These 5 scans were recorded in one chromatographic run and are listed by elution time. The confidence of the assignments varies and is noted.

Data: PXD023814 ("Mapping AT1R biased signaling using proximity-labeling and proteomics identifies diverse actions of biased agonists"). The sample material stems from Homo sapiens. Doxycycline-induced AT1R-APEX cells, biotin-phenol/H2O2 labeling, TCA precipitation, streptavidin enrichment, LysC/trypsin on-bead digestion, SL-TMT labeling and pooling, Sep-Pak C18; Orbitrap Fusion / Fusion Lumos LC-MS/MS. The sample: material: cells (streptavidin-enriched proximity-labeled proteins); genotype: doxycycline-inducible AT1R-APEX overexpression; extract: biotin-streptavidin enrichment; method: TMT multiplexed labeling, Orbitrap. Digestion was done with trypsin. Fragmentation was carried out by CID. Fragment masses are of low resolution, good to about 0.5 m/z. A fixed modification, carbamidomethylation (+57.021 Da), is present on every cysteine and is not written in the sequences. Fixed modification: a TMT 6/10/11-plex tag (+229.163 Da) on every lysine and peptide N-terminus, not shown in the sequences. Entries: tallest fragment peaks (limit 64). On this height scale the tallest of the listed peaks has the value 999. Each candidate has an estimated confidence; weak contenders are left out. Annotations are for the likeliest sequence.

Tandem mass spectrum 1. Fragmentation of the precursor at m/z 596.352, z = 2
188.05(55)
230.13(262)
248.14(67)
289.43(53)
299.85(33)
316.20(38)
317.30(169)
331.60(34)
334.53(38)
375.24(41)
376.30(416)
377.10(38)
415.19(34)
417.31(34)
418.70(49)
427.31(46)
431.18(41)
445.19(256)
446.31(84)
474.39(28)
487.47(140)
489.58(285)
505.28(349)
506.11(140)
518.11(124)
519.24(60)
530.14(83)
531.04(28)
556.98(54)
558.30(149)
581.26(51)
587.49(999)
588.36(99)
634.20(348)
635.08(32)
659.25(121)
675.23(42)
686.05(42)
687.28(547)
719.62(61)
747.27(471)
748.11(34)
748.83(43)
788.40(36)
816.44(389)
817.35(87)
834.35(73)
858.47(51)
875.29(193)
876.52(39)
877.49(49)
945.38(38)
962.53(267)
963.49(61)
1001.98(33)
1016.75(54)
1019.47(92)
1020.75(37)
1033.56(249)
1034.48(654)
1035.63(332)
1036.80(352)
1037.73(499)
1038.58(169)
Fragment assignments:
ion	m/z
y_1	376.30
y_2	505.28
y_3	634.20
y_4	747.27
b_3	445.19
b_4	558.30
b_5	687.28
b_6	816.44
b_3-H2O	427.31
a_3	417.31
a_5	659.25
a_6	788.40
p-H2O²⁺	587.49
y_1 13C	377.10
b_3 13C	446.31
y_2 13C	506.11
y_3 13C	635.08
y_4 13C	748.11
b_6 13C	817.35
Ranking:
1) GSALEEK: 0.40
Precursor neutral mass: 1190.689 Da

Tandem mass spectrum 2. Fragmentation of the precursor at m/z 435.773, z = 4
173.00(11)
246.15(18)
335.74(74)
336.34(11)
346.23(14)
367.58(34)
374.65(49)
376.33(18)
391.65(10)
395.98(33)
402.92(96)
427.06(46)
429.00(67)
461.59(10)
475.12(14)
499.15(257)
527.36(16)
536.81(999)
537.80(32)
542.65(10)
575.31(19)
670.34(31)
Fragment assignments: none made
Ranking: unknown
Precursor neutral mass: 1739.063 Da

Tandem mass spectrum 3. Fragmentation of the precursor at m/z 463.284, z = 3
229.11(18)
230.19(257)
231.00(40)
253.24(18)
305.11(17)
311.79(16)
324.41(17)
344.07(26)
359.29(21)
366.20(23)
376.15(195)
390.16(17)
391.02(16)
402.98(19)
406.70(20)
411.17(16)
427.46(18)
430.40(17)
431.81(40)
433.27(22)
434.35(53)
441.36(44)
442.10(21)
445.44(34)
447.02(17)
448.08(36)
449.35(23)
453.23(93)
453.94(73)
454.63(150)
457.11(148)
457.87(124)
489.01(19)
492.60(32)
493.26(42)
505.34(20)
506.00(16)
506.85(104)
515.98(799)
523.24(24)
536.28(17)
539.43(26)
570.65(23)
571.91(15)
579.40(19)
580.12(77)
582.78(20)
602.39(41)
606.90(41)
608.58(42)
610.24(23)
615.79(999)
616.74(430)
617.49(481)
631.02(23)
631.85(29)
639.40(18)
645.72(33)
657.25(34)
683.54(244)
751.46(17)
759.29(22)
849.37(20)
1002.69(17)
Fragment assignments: none made
Ranking: no confident match
Precursor neutral mass: 1386.830 Da

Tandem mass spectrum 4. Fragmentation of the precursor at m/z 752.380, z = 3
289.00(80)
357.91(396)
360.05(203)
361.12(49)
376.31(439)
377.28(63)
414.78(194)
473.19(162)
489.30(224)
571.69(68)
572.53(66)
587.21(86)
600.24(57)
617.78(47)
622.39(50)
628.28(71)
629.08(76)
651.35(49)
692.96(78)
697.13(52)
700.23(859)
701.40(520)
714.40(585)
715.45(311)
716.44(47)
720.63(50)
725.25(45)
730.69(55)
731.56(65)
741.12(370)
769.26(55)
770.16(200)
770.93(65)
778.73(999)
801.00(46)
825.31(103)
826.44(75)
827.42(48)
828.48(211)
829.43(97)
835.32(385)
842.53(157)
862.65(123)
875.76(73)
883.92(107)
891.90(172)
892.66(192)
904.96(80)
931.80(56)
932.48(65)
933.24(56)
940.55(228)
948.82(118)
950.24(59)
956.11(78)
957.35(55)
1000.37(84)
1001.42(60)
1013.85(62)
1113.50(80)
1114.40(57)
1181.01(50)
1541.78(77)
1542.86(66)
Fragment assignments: none made
Ranking: unidentified
Precursor neutral mass: 2254.118 Da

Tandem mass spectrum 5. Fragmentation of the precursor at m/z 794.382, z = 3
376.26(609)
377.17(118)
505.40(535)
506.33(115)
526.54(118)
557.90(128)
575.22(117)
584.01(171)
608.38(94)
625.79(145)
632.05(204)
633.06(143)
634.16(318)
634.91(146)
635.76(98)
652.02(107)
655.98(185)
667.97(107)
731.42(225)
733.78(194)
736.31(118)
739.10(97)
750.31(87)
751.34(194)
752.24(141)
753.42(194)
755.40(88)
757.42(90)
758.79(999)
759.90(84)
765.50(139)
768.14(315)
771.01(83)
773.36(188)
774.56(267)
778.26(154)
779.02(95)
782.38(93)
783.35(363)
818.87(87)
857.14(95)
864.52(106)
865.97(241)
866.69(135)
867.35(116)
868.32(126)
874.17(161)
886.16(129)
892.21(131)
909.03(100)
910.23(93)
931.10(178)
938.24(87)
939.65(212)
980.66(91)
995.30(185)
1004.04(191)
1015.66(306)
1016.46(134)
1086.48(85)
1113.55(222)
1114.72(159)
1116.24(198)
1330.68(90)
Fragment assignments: none made
Ranking: unassigned
Precursor neutral mass: 2380.124 Da